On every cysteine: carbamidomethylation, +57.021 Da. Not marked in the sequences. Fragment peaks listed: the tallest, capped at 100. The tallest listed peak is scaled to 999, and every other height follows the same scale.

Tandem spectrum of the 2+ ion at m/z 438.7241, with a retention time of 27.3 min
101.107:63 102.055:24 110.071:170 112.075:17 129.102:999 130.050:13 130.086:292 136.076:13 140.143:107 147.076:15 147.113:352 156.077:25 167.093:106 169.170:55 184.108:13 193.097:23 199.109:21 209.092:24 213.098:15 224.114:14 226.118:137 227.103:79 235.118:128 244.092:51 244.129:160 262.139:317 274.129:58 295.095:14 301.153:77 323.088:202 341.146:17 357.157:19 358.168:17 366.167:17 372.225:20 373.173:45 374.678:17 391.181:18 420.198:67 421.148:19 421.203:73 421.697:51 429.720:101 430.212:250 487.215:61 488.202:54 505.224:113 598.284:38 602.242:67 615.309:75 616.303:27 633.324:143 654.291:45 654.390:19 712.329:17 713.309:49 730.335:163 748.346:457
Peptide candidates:
  KDKNEDK, confident, 99%
Calculated monoisotopic mass: 875.4349 Da | Error: -1.4 ppm | Bonds covered: 6 of 6 | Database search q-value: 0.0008 | Neutral mass: 875.434 Da | Order not shown by the fragments: none
Peak labels:
101.107,a1
102.055,imm E
129.102,y1-H2O
130.086,y1-NH3
147.113,y1
226.118,b2-H2O
227.103,b2-NH3
244.092,int NE
244.129,b2
262.139,y2
357.157,b6-NH3++
366.167,y6-NH3++
372.225,b3
373.173,y3-H2O
374.678,y6++
391.181,y3
429.720,precursor-H2O++
430.212,precursor-NH3++
487.215,y4-H2O
488.202,y4-NH3
505.224,y4
598.284,b5-NH3
615.309,b5
633.324,y5
712.329,b6-H2O
713.309,b6-NH3
730.335,b6
748.346,y6

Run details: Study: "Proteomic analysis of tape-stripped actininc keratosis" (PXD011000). The specimen is from Homo sapiens. The sample: material: skin stratum corneum (tape strip); clinical group: normal skin. Digestion protease: trypsin. The instrument was Q Exactive, and the fragmentation method was HCD.